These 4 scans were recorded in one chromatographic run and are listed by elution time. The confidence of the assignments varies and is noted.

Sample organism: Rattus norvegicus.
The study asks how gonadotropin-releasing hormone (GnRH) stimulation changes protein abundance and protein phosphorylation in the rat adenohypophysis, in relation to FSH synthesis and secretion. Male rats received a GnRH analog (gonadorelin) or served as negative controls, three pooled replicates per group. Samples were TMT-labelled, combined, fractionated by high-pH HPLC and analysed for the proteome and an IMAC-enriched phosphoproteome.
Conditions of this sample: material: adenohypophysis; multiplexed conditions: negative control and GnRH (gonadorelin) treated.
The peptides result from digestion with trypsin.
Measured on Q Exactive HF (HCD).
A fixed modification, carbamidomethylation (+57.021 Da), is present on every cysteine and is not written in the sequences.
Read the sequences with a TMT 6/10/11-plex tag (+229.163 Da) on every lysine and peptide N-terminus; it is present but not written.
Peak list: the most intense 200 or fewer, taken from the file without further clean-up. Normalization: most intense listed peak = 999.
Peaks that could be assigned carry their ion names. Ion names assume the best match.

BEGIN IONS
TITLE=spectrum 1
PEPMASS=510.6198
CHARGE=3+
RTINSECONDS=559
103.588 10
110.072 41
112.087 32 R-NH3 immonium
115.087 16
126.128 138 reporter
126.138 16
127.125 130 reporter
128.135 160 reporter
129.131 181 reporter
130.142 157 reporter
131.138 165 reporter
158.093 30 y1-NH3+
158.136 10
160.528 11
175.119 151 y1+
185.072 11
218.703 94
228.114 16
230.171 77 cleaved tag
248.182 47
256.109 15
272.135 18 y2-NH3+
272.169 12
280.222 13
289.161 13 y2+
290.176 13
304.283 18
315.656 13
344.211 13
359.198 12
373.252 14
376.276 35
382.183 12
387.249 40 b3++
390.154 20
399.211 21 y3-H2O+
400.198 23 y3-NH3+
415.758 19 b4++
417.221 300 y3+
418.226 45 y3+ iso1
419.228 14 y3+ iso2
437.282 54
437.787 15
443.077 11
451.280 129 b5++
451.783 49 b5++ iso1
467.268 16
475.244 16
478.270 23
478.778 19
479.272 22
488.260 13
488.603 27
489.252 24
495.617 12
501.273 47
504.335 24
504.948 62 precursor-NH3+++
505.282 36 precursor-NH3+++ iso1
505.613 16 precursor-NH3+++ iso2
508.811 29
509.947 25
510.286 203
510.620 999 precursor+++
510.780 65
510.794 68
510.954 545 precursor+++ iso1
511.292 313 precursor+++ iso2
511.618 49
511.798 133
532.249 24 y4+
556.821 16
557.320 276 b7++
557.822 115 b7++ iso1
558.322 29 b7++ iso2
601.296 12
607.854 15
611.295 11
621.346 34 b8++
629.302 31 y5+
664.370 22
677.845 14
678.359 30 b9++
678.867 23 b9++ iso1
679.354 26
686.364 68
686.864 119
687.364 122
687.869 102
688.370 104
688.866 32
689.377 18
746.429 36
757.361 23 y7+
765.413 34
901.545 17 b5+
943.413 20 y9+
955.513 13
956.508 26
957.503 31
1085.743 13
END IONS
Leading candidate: KGEGAPN(+0.98)QNR
Match confidence: firm
Bonds covered: 8 of 9 | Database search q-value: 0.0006 | From protein: Ribosome-binding protein 1 (Rrbp1, F1M853) | Protein positions: 581-590

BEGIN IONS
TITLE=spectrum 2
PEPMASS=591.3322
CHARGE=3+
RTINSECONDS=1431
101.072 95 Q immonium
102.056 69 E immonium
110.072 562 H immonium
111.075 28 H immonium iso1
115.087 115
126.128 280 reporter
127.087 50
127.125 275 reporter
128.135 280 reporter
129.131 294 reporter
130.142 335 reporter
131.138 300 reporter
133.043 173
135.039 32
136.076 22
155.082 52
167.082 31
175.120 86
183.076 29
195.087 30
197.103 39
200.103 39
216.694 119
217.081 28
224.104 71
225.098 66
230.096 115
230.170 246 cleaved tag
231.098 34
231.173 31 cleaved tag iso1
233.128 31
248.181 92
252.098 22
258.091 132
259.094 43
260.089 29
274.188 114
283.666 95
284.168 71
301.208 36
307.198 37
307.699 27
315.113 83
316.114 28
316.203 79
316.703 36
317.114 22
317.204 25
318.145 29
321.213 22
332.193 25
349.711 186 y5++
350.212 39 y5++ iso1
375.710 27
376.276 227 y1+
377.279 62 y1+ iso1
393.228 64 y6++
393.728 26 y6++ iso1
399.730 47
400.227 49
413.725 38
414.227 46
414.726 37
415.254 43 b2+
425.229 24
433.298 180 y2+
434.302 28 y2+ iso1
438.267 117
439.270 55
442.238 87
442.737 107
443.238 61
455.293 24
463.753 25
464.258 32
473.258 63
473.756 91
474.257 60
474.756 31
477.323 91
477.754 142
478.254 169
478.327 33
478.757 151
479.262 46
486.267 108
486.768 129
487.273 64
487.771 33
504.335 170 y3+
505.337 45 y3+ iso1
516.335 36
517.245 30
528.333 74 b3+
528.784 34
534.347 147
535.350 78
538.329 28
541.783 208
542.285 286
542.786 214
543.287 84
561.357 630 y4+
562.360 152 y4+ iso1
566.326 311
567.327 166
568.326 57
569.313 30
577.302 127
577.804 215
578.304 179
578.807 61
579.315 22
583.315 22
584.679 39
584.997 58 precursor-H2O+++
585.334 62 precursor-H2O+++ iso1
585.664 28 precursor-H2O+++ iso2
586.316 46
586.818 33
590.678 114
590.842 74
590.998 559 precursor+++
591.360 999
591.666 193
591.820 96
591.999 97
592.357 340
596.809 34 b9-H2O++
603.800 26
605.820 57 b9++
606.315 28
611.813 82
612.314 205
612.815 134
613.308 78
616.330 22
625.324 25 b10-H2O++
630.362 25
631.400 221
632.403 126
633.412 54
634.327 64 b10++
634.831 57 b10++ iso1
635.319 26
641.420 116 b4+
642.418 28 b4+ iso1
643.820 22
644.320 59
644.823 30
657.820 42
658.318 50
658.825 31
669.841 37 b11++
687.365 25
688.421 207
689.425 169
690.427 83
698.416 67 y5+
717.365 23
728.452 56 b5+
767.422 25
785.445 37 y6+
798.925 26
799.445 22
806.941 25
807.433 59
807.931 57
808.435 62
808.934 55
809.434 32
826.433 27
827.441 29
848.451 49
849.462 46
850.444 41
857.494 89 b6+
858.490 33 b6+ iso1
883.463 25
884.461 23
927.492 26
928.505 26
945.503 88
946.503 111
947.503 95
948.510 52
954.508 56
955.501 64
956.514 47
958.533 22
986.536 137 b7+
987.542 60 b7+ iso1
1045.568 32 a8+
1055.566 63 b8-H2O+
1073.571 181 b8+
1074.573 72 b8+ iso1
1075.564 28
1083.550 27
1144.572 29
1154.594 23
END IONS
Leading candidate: GQLLSEESHGAGK as its M+1 isotope
Match confidence: firm
Bonds covered: 11 of 12 | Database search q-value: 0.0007 | From protein: Spectrin repeat containing nuclear envelope protein 1 (Syne1, A0ABK0LEP2) | Protein positions: 2569-2581

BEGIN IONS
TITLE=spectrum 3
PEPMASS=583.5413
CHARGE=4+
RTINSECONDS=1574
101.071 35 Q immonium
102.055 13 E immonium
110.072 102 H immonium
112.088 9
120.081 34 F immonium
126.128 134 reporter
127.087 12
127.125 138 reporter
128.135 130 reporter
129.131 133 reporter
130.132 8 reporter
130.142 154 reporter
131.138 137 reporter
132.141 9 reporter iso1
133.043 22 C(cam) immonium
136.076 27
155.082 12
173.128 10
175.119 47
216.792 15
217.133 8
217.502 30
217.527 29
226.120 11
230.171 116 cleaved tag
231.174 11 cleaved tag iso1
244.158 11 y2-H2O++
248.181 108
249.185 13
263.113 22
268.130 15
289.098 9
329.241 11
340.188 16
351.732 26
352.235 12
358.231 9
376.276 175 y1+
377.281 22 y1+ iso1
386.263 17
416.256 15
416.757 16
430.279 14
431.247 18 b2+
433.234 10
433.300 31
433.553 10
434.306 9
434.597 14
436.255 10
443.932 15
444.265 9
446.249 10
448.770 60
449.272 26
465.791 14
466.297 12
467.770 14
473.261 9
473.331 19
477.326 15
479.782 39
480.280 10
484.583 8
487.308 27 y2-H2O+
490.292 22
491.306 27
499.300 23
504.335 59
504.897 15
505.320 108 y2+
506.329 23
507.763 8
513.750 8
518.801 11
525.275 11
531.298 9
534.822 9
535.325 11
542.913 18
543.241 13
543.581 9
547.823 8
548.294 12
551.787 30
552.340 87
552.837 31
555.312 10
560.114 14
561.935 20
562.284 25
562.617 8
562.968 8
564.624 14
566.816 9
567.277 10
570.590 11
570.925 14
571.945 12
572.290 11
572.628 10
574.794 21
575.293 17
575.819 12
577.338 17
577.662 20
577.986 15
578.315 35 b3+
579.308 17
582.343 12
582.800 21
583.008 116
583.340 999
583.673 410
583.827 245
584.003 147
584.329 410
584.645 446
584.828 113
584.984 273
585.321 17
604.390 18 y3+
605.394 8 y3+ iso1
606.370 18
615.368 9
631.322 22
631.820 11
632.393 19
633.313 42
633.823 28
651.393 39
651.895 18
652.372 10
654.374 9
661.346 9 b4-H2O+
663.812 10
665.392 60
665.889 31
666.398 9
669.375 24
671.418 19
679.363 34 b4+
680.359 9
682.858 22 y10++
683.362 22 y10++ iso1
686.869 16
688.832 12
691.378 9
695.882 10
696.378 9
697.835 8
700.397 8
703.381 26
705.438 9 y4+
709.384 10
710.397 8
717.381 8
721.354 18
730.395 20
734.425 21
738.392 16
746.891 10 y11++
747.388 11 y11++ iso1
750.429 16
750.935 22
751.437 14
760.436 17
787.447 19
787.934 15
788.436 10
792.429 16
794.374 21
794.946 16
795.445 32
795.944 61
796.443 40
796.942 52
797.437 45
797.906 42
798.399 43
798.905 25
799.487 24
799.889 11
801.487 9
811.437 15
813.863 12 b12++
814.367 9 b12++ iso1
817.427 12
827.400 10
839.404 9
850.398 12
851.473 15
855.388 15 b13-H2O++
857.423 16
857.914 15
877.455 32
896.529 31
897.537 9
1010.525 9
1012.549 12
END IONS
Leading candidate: NSFTCQVTHEGNTVEK plus a sodium ion in place of a proton (+21.982 Da), site not determined
Match confidence: good

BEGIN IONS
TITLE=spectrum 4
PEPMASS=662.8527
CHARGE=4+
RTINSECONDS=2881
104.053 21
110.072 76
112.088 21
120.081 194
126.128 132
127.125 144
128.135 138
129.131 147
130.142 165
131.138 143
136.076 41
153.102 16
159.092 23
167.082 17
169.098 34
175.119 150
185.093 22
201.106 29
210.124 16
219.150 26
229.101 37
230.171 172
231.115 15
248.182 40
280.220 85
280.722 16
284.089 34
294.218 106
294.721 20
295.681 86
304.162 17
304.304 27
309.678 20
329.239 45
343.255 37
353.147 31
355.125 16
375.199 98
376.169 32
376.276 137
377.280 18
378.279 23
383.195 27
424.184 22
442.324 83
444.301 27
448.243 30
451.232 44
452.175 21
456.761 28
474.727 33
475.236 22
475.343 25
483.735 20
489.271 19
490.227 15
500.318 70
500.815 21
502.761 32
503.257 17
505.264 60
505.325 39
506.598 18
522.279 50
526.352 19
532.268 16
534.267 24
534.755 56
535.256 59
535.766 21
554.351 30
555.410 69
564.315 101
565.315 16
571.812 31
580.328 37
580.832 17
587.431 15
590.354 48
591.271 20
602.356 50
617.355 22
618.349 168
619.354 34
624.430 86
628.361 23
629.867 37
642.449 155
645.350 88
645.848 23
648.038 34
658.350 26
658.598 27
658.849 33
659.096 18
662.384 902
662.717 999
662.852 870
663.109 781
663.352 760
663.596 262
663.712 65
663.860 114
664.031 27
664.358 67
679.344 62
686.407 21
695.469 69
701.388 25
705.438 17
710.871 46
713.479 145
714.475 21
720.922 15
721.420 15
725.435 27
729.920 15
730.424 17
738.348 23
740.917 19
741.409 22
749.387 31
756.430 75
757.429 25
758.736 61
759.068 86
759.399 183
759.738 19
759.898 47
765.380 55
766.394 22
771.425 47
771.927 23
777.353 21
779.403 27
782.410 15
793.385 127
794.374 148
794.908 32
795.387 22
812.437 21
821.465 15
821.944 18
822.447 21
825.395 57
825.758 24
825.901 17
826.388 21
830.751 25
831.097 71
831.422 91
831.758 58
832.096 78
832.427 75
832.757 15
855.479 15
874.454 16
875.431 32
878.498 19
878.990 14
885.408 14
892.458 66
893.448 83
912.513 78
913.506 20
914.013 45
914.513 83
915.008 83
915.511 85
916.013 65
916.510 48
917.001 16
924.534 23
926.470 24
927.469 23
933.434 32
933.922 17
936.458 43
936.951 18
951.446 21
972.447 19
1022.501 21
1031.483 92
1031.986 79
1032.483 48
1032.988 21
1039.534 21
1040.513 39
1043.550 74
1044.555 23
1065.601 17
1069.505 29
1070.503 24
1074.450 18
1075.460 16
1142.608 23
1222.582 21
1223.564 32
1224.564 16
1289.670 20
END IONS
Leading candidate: none found